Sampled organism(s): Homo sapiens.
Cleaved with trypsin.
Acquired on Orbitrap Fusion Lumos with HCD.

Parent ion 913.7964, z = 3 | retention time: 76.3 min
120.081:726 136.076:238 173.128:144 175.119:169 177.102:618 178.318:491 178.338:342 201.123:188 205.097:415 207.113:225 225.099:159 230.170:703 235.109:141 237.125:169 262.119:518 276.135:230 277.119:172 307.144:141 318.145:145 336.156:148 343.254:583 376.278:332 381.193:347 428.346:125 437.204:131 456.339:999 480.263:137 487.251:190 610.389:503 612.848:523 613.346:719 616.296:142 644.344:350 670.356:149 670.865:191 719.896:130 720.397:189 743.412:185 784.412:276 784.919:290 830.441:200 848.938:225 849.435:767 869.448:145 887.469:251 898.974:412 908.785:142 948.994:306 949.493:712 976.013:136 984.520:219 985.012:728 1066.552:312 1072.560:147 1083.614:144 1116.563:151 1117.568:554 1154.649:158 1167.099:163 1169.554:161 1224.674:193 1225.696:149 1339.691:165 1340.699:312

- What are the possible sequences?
  GFGFVTYATVEEVDAAMNARPHK[+229.1629], probability 99%

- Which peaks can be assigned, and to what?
  120.08 (immonium F), 613.35 (y9^2+i), 230.17 (tag ion), 177.10 (a2), 612.85 (y9^2), 262.12 (b3), 610.39 (y3), 205.10 (b2), 376.28 (y1), 948.99 (y15^2), 784.92 (y12^2+i), 784.41 (y12^2), 136.08 (immonium Y), 848.94 (y13^2), 984.52 (y16^2), 1224.67 (y9), 720.40 (y11^2+i), 1339.69 (y10), 1116.56 (y18^2), 670.36 (y10^2), 336.16 (int. TYA), 318.15 (int. TYA-H2O), 976.01 (y16-NH3^2), 437.20 (int. TYAT), 719.90 (y11^2)

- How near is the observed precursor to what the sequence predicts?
  Against the calculated m/z of 913.7969, the error is -0.6 ppm.

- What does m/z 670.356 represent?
  Ion: y10^2. m/z: 670.356. Corresponds to the last 10 residues (DAAMNARPHK), charge 2+.

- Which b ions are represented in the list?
  b2 and b3.